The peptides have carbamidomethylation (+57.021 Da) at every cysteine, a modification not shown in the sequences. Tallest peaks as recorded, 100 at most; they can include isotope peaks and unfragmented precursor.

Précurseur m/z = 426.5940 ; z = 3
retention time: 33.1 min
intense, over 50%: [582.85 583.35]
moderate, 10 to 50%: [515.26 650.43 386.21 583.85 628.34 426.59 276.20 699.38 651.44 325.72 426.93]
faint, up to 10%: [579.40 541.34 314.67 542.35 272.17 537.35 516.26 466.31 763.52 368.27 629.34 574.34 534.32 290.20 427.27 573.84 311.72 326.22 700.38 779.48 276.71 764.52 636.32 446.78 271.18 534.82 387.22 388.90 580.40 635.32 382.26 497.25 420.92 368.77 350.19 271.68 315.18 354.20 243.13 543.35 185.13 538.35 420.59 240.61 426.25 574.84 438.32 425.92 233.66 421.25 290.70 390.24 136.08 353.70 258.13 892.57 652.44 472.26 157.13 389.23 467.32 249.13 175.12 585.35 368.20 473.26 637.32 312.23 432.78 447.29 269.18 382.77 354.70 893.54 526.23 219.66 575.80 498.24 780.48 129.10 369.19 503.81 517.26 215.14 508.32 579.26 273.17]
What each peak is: 175.12: y1 +R | 272.17: y2 +P | 386.21: y3 +N | 515.26: y4 +E | 258.13: y4(2+) | 628.34: y5 +L | 314.67: y5(2+) | 699.38: y6 +A | 350.19: y6(2+) | 534.32: y9(2+) +RVI | 582.85: y10(2+) +P | 388.90: y10(3+) | 466.31: b4 | 233.66: b4(2+) | 579.40: b5 +I | 290.20: b5(2+) | 650.43: b6 +A | 325.72: b6(2+) | 763.52: b7 +L | 382.26: b7(2+) | 446.78: b8(2+) +E | 503.81: b9(2+) +N | 368.20: y3-H2O | 369.19: y3-NH3 | 497.25: y4-H2O | 249.13: y4-H2O(2+) | 573.84: y10-H2O(2+) | 574.34: y10-NH3(2+) | 438.32: a4 | 420.59: precursor-H2O(3+) | 420.92: precursor-NH3(3+) | 426.59: precursor(3+) | 157.13: int(IA-CO) | 185.13: int(IA) | 215.14: int(LE-CO) | 243.13: int(LE) | 537.35: int(PRVIA) | 273.17: y2 isotope | 290.70: b5(2+) isotope | 315.18: y5(2+) isotope | 326.22: b6(2+) isotope | 382.77: b7(2+) isotope | 387.22: y3 isotope | 389.23: y10(3+) isotope | 421.25: precursor-NH3(3+) isotope | 426.93: precursor(3+) isotope | 427.27: precursor(3+) 2nd isotope | 447.29: b8(2+) isotope | 467.32: b4 isotope | 516.26: y4 isotope | 517.26: y4 2nd isotope | 534.82: y9(2+) isotope | 538.35: int(PRVIA) isotope | 574.84: y10-NH3(2+) isotope | 580.40: b5 isotope | 583.35: y10(2+) isotope | 583.85: y10(2+) 2nd isotope | 629.34: y5 isotope | 651.44: b6 isotope | 652.44: b6 2nd isotope | 700.38: y6 isotope | 764.52: b7 isotope
Plausible peptides:
1. IPRVIALENPR (99%)
Mods: none
Chemical formula: C57H100N18O15
Calculated mass: 1276.7616 Da
Precursor error: -1.1 ppm
Bond coverage: 9 of 10
Order not fixed by the main ion series: R3-V4

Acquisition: Conditions of this sample: run type: standard. Tandem mass spectra were obtained by HCD. Origin: chemical peptide synthesis.